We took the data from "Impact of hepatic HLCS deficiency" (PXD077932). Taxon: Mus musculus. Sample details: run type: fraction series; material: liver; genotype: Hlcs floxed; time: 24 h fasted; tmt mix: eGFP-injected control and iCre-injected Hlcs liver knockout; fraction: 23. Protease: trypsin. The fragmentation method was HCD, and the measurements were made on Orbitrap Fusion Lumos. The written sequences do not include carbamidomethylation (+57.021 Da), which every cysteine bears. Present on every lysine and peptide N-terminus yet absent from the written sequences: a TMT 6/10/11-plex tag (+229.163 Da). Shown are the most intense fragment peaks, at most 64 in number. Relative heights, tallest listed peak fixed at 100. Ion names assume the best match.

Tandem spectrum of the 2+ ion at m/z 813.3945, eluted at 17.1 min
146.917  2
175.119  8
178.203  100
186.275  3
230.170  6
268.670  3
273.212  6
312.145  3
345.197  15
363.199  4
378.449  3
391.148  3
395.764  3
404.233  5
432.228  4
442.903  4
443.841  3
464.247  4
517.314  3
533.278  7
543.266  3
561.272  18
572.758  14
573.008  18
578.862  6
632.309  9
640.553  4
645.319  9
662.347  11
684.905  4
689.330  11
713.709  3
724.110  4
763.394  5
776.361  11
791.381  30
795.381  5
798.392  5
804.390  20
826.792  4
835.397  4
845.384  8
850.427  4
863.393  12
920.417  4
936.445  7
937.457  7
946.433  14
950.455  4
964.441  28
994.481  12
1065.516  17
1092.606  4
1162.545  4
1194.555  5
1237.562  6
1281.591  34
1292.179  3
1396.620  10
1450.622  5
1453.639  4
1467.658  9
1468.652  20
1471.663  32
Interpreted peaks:
175.12 y1
230.17 cleaved tag
345.20 b1
363.20 y3
404.23 a2
432.23 b2
464.25 y4
533.28 a3
543.27 b3-H2O
561.27 b3
632.31 b4
645.32 y6-NH3
662.35 y6
689.33 b5
763.39 y7
776.36 b6
804.39 p-H2O^2
835.40 a7
845.38 b7-H2O
850.43 y8
863.39 b7
936.45 a8
937.46 y9
946.43 b8-H2O
964.44 b8
994.48 y10
1065.52 y11
1162.55 b10
1194.56 y12
1281.59 y13
Possible peptides: {"DSEAGSSTPTTSTR": 0.99}
Cleavages seen: 11 of 13 | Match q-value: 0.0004 | Protein match: SWI/SNF-related matrix-associated actin-dependent regulator of chromatin subfamily A member 4 (Smarca4, Q3TKT4) | Measured neutral mass: 1624.774 Da